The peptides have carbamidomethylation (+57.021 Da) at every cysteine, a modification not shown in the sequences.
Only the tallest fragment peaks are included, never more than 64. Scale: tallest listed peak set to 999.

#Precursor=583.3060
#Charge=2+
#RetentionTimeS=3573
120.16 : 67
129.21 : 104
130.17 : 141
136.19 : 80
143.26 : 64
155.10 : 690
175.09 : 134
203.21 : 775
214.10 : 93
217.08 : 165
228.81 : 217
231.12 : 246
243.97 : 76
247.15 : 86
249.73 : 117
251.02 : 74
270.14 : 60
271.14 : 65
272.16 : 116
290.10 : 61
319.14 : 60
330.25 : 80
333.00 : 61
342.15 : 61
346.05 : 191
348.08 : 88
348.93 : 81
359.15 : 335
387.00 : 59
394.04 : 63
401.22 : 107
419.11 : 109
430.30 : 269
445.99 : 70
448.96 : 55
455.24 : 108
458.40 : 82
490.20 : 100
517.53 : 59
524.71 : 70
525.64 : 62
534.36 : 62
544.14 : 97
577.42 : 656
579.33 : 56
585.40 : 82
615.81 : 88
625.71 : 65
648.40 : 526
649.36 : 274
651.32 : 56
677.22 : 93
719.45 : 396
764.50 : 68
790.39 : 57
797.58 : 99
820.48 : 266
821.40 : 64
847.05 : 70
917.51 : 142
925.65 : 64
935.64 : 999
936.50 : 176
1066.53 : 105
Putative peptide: VMDTAAFALAR [very high]
Modified residues: none | Theoretical neutral mass: 1164.5961 Da | Error: +1.1 ppm | Bond coverage: 9 of 10 | Protein match: Uridylate kinase (pyrH, A0A2N9AT17) | Residues: 198-208 | Organism: Methylorubrum extorquens | Stretches of unproven order: L9-A10
Explained peaks:
imm. F: 120.16
y(1): 175.09
a(2): 203.21
b(2)-NH3: 214.10
b(2): 231.12
y(3)-NH3: 342.15
b(3): 346.05
y(3): 359.15
y(4): 430.30
a(5): 490.20
y(5): 577.42
y(6): 648.40
y(6) 13C: 649.36
y(7): 719.45
b(8)-NH3: 790.39
y(8): 820.48
y(8) 13C: 821.40
y(9)-H2O: 917.51
y(9): 935.64
y(9) 13C: 936.50
y(10): 1066.53

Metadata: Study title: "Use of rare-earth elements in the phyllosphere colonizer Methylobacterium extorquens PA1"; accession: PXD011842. The biological source of the sample is Methylorubrum extorquens PA1. Conditions of this sample: strain: PA1; material: bacterial cells. Enzymatic digestion was performed using trypsin. The fragmentation method was HCD, and the measurements were made on Orbitrap Fusion. Fragment masses are of low resolution, good to about 0.5 m/z.